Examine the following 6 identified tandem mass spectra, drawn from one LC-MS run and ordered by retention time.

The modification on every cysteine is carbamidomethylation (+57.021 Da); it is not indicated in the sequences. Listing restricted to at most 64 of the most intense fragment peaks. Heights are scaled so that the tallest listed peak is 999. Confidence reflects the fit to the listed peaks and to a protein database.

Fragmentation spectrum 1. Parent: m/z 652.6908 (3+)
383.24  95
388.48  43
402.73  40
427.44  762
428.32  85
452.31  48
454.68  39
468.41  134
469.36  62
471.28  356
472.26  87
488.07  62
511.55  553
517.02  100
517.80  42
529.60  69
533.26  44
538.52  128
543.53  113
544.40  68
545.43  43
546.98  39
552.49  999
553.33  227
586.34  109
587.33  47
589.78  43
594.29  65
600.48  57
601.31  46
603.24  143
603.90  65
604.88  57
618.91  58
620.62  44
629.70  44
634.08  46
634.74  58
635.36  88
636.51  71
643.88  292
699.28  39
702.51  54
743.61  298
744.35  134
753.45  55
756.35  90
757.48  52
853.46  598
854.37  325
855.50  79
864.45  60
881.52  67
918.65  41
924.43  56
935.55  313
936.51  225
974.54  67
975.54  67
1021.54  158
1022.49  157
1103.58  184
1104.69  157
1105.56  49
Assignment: HQKVLEEAPAPGIDPQAR (confidence 99%)
Fragment matches: 552.49 (b_10^2+), 427.44 (y_8^2+), 853.46 (y_8), 511.55 (y_10^2+), 471.28 (y_4), 854.37 (y_8 iso1), 935.55 (b_8), 743.61 (b_14^2+), 936.51 (b_8 iso1), 1103.58 (b_10), 1021.54 (y_10), 1104.69 (b_10 iso1), 468.41 (b_8^2+), 543.53 (b_10-18^2+), 586.34 (y_5), 517.02 (b_9^2+), 756.35 (y_7), 472.26 (y_4 iso1), 864.45 (b_7), 924.43 (y_9), 757.48 (y_7 iso1), 587.33 (y_5 iso1), 546.98 (y_11^2+)

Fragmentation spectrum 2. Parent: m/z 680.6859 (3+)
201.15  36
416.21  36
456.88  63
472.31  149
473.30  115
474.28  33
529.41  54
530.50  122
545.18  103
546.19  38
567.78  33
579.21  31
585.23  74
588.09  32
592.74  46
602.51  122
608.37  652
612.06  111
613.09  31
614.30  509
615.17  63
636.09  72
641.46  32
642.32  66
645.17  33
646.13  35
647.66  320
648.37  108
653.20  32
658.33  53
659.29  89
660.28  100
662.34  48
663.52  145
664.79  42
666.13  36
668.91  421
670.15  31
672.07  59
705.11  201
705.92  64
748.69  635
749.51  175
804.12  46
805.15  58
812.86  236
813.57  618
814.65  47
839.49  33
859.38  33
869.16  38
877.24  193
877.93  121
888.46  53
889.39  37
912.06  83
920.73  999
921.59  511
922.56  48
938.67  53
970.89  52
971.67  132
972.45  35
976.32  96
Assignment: VTSQESDAYFQVRPLGSR (confidence 99%)
Fragment matches: 920.73 (y_16^2+), 748.69 (y_13^2+), 614.30 (y_16^3+ or b_6-18), 647.66 (y_11^2+ or y_17^3+), 812.86 (y_14^2+), 705.11 (y_12^2+), 877.24 (y_15^2+), 530.50 (y_9^2+), 612.06 (y_10^2+), 545.18 (b_5), 529.41 (y_5), 546.19 (b_5 iso1), 201.15 (b_2), 416.21 (b_4)

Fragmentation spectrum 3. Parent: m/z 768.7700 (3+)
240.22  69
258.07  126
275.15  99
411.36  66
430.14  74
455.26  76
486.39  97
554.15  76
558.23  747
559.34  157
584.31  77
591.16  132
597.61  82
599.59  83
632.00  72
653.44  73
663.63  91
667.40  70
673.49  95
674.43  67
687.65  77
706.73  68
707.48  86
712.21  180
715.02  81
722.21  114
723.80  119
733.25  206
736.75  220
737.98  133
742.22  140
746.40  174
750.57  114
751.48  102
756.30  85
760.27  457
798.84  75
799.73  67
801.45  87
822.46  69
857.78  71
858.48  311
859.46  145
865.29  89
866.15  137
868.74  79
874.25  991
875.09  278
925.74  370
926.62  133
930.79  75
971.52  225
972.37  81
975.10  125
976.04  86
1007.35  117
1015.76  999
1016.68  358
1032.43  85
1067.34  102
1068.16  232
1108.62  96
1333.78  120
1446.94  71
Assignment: AVANVNGPIRDLLLGKDPADQK (confidence 99%)
Fragment matches: 1015.76 (b_20^2+), 874.25 (b_17^2+), 558.23 (y_5), 925.74 (y_17^2+), 858.48 (y_8), 971.52 (y_9), 712.21 (y_20^3+), 559.34 (y_5 iso1), 859.46 (y_8 iso1), 258.07 (y_2-17), 975.10 (y_18^2+), 1333.78 (b_13), 723.80 (b_14^2+), 275.15 (y_2), 486.39 (y_9^2+), 801.45 (y_7), 1032.43 (y_19^2+), 599.59 (y_11^2+), 972.37 (y_9 iso1), 715.02 (b_14-18^2+), 868.74 (y_16^2+), 455.26 (b_5), 1446.94 (b_14), 667.40 (b_13^2+)

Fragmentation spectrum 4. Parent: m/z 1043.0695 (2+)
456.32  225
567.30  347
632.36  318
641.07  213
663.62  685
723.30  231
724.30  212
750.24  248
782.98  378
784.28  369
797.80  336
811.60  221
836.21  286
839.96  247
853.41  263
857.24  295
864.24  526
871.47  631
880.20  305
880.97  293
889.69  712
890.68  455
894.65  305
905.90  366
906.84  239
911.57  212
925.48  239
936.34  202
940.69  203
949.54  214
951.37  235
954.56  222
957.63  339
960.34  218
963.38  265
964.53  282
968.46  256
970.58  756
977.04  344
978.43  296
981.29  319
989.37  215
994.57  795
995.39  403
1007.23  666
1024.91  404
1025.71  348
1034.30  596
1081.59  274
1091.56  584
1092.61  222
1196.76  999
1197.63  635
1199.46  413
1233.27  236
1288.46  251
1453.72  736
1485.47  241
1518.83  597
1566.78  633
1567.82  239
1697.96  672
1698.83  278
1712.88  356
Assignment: ARLPEGVSALSDEQLMQLK (confidence 99%)
Fragment matches: 1196.76 (b_12), 994.57 (b_10), 1453.72 (b_14), 889.69 (y_7), 1697.96 (b_16), 1197.63 (b_12 iso1), 1566.78 (b_15), 1518.83 (y_14), 1034.30 (precursor-18^2+), 1091.56 (y_9), 890.68 (y_7 iso1), 995.39 (b_10 iso1), 567.30 (b_5), 632.36 (y_5), 1698.83 (b_16 iso1), 1081.59 (b_11), 1567.82 (b_15 iso1), 723.30 (b_7), 1092.61 (y_9 iso1)

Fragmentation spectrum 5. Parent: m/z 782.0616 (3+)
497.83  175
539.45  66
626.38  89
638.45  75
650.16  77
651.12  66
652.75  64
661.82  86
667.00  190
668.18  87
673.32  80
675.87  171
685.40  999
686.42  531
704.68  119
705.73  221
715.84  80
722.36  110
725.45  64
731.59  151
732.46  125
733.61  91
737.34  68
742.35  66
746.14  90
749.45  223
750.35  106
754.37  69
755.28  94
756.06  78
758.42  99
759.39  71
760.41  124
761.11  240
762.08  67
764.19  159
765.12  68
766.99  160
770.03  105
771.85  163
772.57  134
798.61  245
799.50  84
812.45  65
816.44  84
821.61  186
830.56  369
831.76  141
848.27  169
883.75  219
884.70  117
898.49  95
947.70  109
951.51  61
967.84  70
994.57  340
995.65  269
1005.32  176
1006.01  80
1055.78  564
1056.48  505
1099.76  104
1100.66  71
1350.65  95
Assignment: SM(ox)TDQAVWDHYPIVPEKLAQ (confidence 99%)
Fragment matches: 685.40 (y_6), 1055.78 (y_18^2+), 686.42 (y_6 iso1), 830.56 (b_14^2+), 994.57 (y_9), 995.65 (y_9 iso1), 798.61 (y_13^2+), 749.45 (b_7), 705.73 (y_12^2+), 883.75 (y_15^2+), 667.00 (b_11-18^2+), 821.61 (b_14-18^2+), 1005.32 (y_17^2+), 497.83 (y_9^2+), 675.87 (b_11^2+), 848.27 (y_14^2+), 771.85 (b_13-18^2+), 947.70 (y_16^2+), 750.35 (b_7 iso1), 1099.76 (b_19^2+), 1350.65 (b_11), 650.16 (b_6)

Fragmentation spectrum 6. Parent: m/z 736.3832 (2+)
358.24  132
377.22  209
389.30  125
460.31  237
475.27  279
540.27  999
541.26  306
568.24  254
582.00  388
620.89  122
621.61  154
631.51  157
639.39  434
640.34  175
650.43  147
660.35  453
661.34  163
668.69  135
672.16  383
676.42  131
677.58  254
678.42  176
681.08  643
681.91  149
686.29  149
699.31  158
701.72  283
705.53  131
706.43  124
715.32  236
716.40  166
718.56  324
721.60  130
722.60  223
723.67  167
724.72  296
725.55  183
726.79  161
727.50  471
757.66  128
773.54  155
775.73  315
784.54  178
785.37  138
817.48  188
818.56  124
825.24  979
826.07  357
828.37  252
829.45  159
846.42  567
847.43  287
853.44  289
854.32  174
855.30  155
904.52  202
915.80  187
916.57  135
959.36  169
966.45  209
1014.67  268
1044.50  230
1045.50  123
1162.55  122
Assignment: (pyro)-QVIEDMLGKGWGR (confidence 95%)
Fragment matches: 540.27 (a_5), 681.08 (y_12^2+), 727.50 (precursor-18^2+), 660.35 (y_6), 475.27 (y_4), 568.24 (b_5), 904.52 (y_8), 661.34 (y_6 iso1), 699.31 (b_6), 631.51 (y_11^2+), 773.54 (y_7)

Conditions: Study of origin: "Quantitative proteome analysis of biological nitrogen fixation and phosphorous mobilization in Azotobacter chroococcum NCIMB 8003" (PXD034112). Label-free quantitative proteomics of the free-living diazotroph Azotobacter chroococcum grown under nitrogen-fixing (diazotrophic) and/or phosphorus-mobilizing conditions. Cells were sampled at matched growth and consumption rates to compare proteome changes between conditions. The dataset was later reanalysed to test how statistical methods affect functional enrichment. Cells washed in phosphate buffer, sonicated, proteins precipitated with 2D Clean-Up kit, resuspended in urea buffer; label-free LC-MS/MS on Orbitrap Fusion. Conditions of this sample: organism: Azotobacter chroococcum; strain: NCIMB 8003; material: cells. For digestion, trypsin was used. Which instrument and fragmentation? Orbitrap Fusion and CID. Fragments were measured at unit resolution, so match them within 0.5 m/z.